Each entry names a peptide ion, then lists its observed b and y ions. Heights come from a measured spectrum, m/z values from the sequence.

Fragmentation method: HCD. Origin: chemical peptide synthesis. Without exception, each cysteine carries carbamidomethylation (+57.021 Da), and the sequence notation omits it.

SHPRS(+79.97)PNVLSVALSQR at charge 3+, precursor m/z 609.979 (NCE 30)
175.119 2 y1
225.098 61 b2
303.178 1 y2
323.129 1 b5++
337.203 1 y6++
390.210 9 y3
428.677 13 b7++
478.211 40 b8++
503.294 14 y4
534.753 20 b9++
574.331 31 y5
578.269 7 b10++
592.343 4 y11++
627.803 4 b11++
663.322 7 b12++
673.399 17 y6
719.864 2 b13++
760.431 61 y7
763.380 1 b14++
802.419 100 y14++
856.346 2 b7
873.515 25 y8
955.415 7 b8
972.584 4 y9
1068.499 1 b9
1183.679 4 y11

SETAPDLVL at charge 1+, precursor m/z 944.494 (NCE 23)
318.130 2 b3
344.254 1 y3
389.167 5 b4
486.219 2 b5
556.334 100 y5
601.246 4 b6
627.371 12 y6
714.330 41 b7
728.419 8 y7
813.399 73 b8

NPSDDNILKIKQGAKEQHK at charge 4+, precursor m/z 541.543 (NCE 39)
147.113 100 y1
181.096 6 y4+++
212.103 18 b2
284.172 37 y2
299.135 6 b3
335.188 7 y5++
370.706 4 y6++
399.217 10 y7++
412.230 14 y3
432.258 16 y11+++
456.249 4 b12+++
463.246 20 y8++
469.953 20 y12+++
507.647 7 y13+++
527.294 43 y9++
529.189 33 b5
541.634 5 b15+++
545.662 15 y14+++
583.836 67 y10++
584.004 14 y15+++
622.346 10 y16+++
647.883 70 y11++
651.357 29 y17+++
669.368 21 y5
683.708 5 y18+++
704.425 62 y12++
740.405 9 y6
760.967 7 y13++
797.426 39 y7
925.485 20 y8
976.532 6 y17++
1053.580 17 y9
1166.664 10 y10

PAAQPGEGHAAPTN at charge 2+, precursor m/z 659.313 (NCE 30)
133.061 8 y1
169.097 33 b2
234.108 10 y2
240.134 36 b3
331.161 71 y3
368.193 64 b4
402.198 14 y4
423.199 10 b9++
458.717 8 b10++
465.246 4 b5
475.720 6 y10++
494.236 20 b11++
593.286 7 b13++
610.294 3 y6
651.310 12 b7
667.316 6 y7
845.390 9 b9
853.380 5 y9
916.427 15 b10
950.433 100 y10
987.464 53 b11
1149.528 10 y12
1220.565 4 y13

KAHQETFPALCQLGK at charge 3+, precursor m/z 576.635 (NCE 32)
147.113 10 y1
200.139 8 b2
204.134 13 y2
233.132 2 b4++
297.653 6 b5++
317.218 9 y3
337.198 6 b3
348.177 24 b6++
359.699 3 y6++
421.711 29 b7++
443.744 100 y8++
445.277 9 y4
465.257 3 b4
470.238 12 b8++
505.756 8 b9++
517.279 5 y9++
562.298 4 b10++
594.299 6 b5
605.308 36 y5
642.314 2 b11++
695.347 26 b6
696.353 12 y12++
706.343 3 b12++
718.392 52 y6
789.429 43 y7
842.416 39 b7
886.482 92 y8
1010.505 8 b9
1033.550 4 y9

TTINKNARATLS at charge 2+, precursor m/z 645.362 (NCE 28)
203.103 60 b2
487.773 40 y9++
536.299 60 b10++
544.315 100 y10++
592.841 100 b11++
594.838 40 y11++
618.357 20 y6
732.400 80 y7
860.495 40 y8
974.538 80 y9
1087.622 20 y10

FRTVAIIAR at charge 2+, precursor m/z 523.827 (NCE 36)
175.119 80 y1
246.156 8 y2
304.177 18 b2
359.240 11 y3
405.224 4 b3
450.293 10 y8++
472.324 15 y4
504.293 2 b4
543.361 45 y5
575.330 31 b5
642.430 33 y6
688.414 65 b6
743.477 100 y7
801.498 33 b7
872.535 25 b8

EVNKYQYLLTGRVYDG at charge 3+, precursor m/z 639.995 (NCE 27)
191.066 13 y2
229.118 6 b2
343.161 2 b3
354.130 3 y3
381.693 3 b6++
384.188 6 y7++
440.730 7 y8++
463.224 12 b7++
471.256 2 b4
497.272 4 y9++
519.766 6 b8++
576.308 2 b9++
609.299 4 y5
626.832 3 b10++
634.320 7 b5
666.321 48 y6
733.394 5 b12++
762.378 19 b6
767.368 100 y7
782.928 5 b13++
845.433 13 y14++
864.459 6 b14++
880.452 81 y8
921.973 3 b15++
925.441 30 b7
993.536 14 y9
1038.526 13 b8
1151.609 2 b9
1156.600 5 y10